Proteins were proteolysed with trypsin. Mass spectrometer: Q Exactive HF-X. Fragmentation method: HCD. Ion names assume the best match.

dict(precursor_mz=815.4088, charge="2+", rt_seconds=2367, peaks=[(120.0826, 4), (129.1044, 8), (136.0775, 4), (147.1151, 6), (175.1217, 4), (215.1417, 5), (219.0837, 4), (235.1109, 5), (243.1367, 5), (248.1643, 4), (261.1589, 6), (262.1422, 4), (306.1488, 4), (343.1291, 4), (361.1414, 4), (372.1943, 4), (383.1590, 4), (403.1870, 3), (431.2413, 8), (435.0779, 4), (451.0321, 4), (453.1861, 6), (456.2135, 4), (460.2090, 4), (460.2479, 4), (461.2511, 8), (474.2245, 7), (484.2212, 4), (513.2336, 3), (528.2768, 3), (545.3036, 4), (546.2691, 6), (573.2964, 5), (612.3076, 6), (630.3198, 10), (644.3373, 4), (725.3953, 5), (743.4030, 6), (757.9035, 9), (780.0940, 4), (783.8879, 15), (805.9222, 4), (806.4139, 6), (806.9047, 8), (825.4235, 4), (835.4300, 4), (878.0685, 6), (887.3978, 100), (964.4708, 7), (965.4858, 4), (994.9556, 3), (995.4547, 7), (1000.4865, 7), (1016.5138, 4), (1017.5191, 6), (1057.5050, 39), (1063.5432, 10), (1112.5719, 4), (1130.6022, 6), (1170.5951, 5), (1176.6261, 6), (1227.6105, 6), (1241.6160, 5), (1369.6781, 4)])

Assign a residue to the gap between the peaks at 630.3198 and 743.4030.
The gap equals 113.0832 and corresponds to leucine or isoleucine (L/I), which has a residue mass of 113.0841.

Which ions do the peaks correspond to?
175.1217 y1, 431.2413 y3, 546.2691 y4, 887.3978 y7, 1000.4865 y8, 1057.5050 y9, 1170.5951 y10, 1227.6105 y11, 403.1870 b4, 460.2090 b5, 573.2964 b6, 630.3198 b7, 743.4030 b8, 612.3076 b7-H2O, 725.3953 b8-H2O, 545.3036 a6, 361.1414 internal SDTG

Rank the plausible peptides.
* VSDTGIGIPEDDQQR: 90%
Likely interfering peptide: DRPDEIVTSVEQNK/2 at m/z 815.42, with 147.1151 y1, 261.1589 y2, 484.2212 b4, 825.4235 b7, 1112.5719 b10, 1241.6160 b11, 1369.6781 b12